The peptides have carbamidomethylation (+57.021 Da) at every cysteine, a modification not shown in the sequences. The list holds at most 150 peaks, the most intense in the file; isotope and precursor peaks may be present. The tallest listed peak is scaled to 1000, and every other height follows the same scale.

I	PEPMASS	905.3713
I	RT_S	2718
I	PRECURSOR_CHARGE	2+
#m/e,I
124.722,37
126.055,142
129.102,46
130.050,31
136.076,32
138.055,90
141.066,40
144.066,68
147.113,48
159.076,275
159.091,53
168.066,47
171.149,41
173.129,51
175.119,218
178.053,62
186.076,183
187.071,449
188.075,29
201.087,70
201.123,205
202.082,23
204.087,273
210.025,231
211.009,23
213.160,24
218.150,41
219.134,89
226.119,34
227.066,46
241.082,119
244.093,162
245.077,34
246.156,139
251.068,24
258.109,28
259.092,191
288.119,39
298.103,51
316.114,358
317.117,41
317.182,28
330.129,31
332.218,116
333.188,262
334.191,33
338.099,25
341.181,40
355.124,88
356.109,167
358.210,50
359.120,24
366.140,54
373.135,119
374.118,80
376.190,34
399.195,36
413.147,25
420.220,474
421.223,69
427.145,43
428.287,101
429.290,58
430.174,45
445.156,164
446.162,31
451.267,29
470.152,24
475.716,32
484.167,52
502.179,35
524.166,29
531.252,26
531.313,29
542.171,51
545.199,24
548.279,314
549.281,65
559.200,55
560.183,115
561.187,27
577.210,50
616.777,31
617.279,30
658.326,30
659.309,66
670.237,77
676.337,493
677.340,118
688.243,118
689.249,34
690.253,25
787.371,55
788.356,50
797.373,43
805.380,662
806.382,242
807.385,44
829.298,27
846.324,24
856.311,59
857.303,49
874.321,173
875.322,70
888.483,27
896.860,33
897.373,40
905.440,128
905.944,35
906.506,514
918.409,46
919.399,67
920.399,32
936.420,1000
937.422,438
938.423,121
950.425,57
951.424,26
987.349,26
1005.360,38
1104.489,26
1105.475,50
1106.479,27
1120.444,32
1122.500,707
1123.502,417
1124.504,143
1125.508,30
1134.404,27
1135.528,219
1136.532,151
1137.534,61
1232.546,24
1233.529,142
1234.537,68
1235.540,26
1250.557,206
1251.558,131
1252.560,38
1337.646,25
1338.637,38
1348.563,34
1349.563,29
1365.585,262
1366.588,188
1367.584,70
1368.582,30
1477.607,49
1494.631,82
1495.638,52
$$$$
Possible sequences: {"DAEEDQWMEQQSSAR": "confident"}
PTMs: none; Theoretical neutral mass: 1808.7272 Da; Error: +0.5 ppm; Intensity explained: 73%; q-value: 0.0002; Protein's organism: Porites lobata; Observed mass: 1808.728 Da; Stretches of unproven order: D1-A2
Ion assignments: 159.076 a2, 159.091 immonium W, 175.119 y1, 187.071 b2, 188.075 b2 isotope, 201.087 internal-AE, 227.066 internal-ED-H2O, 241.082 internal-EE-H2O, 244.093 internal-DQ, 245.077 internal-ED, 246.156 y2, 258.109 internal-EQ, 259.092 internal-EE, 288.119 a3, 298.103 b3-H2O, 316.114 b3, 317.117 b3 isotope, 330.129 internal-AEE, 333.188 y3, 334.191 y3 isotope, 355.124 internal-EDQ-H2O, 356.109 internal-EED-H2O, 373.135 internal-EDQ, 374.118 internal-EED, 420.220 y4, 421.223 y4 isotope, 427.145 b4-H2O, 430.174 internal-DQW, 445.156 b4, 446.162 b4 isotope, 502.179 internal-EEDQ, 531.252 y5-NH3, 542.171 b5-H2O, 548.279 y5, 549.281 y5 isotope, 560.183 b5, 561.187 b5 isotope, 616.777 y10-H2O²⁺, 617.279 y10-H2O²⁺ isotope, 658.326 y6-H2O, 659.309 y6-NH3, 670.237 b6-H2O, 676.337 y6, 677.340 y6 isotope, 688.243 b6, 689.249 b6 isotope, 690.253 b6 2nd isotope, 787.371 y7-H2O, 788.356 y7-NH3, 805.380 y7, 806.382 y7 isotope, 807.385 y7 2nd isotope, 846.324 a7, 856.311 b7-H2O, 857.303 b7-NH3, 874.321 b7, 875.322 b7 isotope, 896.860 parent-NH3²⁺, 918.409 y8-H2O, 919.399 y8-NH3, 920.399 y8-NH3 isotope, 936.420 y8, 937.422 y8 isotope, 938.423 y8 2nd isotope, 987.349 b8-H2O, 1005.360 b8, 1104.489 y9-H2O, 1105.475 y9-NH3, 1106.479 y9-NH3 isotope, 1122.500 y9, 1123.502 y9 isotope, 1124.504 y9 2nd isotope, 1125.508 y9 3rd isotope, 1134.404 b9, 1232.546 y10-H2O, 1233.529 y10-NH3, 1234.537 y10-NH3 isotope, 1235.540 y10-NH3 2nd isotope, 1250.557 y10, 1251.558 y10 isotope, 1252.560 y10 2nd isotope, 1348.563 y11-NH3, 1349.563 y11-NH3 isotope, 1365.585 y11, 1366.588 y11 isotope, 1367.584 y11 2nd isotope, 1368.582 y11 3rd isotope, 1477.607 y12-NH3, 1494.631 y12, 1495.638 y12 isotope

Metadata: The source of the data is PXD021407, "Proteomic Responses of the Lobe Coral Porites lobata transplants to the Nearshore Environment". The sample comes from Porites lobata. Digestion was done with trypsin. Fragmentation was carried out by HCD, with Q Exactive as the instrument.